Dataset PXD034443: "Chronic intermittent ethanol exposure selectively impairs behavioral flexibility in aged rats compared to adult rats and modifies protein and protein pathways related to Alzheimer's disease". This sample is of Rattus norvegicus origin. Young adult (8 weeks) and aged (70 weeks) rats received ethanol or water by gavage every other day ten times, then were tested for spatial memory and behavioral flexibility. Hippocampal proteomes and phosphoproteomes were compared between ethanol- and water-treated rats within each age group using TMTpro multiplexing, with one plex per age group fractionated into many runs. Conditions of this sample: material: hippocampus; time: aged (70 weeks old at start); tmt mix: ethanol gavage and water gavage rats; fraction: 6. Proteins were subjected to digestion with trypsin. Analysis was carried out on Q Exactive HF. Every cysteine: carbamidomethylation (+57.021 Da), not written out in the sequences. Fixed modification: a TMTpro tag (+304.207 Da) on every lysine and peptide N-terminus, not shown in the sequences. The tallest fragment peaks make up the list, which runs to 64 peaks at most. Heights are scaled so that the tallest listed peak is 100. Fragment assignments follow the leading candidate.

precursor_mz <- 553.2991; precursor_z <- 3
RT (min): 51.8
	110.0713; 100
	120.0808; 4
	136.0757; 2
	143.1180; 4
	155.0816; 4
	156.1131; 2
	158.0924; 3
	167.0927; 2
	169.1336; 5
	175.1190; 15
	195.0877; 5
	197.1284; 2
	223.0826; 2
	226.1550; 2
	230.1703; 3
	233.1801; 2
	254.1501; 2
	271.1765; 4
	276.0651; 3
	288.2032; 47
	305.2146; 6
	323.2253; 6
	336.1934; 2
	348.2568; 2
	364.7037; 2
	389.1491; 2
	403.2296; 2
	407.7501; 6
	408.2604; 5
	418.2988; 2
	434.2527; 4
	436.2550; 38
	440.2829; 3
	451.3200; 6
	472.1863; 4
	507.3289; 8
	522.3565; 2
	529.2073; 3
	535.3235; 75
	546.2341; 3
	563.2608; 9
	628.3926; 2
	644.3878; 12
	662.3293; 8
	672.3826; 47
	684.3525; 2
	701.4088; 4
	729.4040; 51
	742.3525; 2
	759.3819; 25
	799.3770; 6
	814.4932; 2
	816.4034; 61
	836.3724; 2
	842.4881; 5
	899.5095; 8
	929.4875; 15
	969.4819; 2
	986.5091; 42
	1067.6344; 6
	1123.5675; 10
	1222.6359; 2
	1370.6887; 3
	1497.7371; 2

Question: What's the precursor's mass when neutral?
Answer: 1656.875 Da, i.e. (m/z − 1.00728) × 3.

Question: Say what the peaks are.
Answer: 110.0713 is H immonium; 155.0816 is GP internal; 158.0924 is y1-NH3; 167.0927 is HG-CO internal; 169.1336 is PV-CO internal; 175.1190 is y1; 195.0877 is HG internal; 197.1284 is PV internal; 254.1501 is GPV internal; 271.1765 is y2-NH3; 276.0651 is CD internal; 288.2032 is y2; 305.2146 is tag ion; 389.1491 is CDL internal; 403.2296 is y3; 408.2604 is a1; 436.2550 is b1; 472.1863 is PVCD internal; 507.3289 is a2; 535.3235 is b2; 546.2341 is y4-NH3; 563.2608 is y4; 644.3878 is a3; 662.3293 is y5; 672.3826 is b3; 701.4088 is a4; 729.4040 is b4; 742.3525 is y6-NH3; 759.3819 is y6; 799.3770 is y7-NH3; 814.4932 is a5; 816.4034 is y7; 842.4881 is b5; 899.5095 is b6; 929.4875 is y8; 969.4819 is y9-NH3; 986.5091 is y9; 1123.5675 is y10; 1222.6359 is y11; 1370.6887 is b10

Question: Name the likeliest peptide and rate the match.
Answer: MVHGIGPVCDLR
P(correct): 99%

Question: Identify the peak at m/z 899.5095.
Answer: The peak at m/z 899.5095 is assigned to b6, which represents the first 6 residues (MVHGIG), charge 1+.

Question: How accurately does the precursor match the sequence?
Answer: We calculate m/z 553.2994, so the error is -0.6 ppm.